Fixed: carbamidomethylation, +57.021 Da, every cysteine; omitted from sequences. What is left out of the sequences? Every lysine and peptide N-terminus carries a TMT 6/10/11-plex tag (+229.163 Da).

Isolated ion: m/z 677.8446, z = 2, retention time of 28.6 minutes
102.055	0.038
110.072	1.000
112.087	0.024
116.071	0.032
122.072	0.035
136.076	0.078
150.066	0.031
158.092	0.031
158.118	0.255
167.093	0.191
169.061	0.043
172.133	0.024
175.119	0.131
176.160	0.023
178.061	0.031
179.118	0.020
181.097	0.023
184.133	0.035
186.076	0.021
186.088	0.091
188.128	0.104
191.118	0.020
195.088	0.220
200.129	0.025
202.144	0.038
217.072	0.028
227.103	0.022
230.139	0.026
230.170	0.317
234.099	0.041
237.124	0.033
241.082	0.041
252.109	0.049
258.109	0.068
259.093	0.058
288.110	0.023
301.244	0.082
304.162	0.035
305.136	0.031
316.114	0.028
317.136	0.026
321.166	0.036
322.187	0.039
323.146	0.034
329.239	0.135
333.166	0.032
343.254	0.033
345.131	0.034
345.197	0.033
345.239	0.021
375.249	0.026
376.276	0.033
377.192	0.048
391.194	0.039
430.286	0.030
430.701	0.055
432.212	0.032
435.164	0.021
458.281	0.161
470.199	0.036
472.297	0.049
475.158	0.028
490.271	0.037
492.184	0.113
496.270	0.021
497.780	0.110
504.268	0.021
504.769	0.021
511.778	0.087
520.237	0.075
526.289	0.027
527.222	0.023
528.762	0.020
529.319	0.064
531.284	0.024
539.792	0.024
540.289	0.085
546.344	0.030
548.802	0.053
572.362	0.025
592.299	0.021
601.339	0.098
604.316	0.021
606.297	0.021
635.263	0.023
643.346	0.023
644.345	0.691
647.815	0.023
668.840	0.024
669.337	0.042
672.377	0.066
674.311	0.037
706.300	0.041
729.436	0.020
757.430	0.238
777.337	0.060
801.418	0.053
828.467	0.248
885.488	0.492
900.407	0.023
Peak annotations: 470.199 -> y4, 527.222 -> y5 +G, 329.239 -> b1 +V, 458.281 -> b2 +E, 529.319 -> b3 +A, 644.345 -> b4 +D, 757.430 -> b5 +L, 828.467 -> b6 +A, 885.488 -> b7 +G, 511.778 -> b8 2+ +H, 540.289 -> b9 2+ +G, 604.316 -> b10 2+ +Q, 258.109 -> y2-H2O, 259.093 -> y2-NH3, 316.114 -> y3-NH3, 531.284 -> b9-H2O 2+, 301.244 -> a1, 430.286 -> a2, 729.436 -> a5, 668.840 -> p-H2O 2+, 669.337 -> p-NH3 2+, 158.092 -> int. GQ-CO, 167.093 -> int. GH-CO, 186.088 -> int. GQ, 195.088 -> int. GH, 252.109 -> int. GHG, 323.146 -> int. HGQ, 102.055 -> E immonium, 110.072 -> H immonium, 230.170 -> intact tag
Hits:
- VEADLAGHGQE	85%
- VEADIAGHGQE	15%
Leucine and isoleucine cannot be told apart here.
Modified residues: only the fixed ones | Chemical formula: C54[13C]4H92N15[15N]O21 | Bond coverage: 10 of 10 | Observed mass: 1353.675 Da | Termini: one end was not made by the enzyme

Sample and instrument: Source species: Mus musculus. The sample: strain: C57BL/6 background; material: tibialis anterior muscle; health: mixed: healthy and Duchenne muscular dystrophy models; time: 80 weeks of age; multiplexed genotypes: wild type, mdx, mdx52 (3 mice each); fraction: IEF fraction 23. The digestion used trypsin. Recorded with HCD fragmentation (instrument: Q Exactive).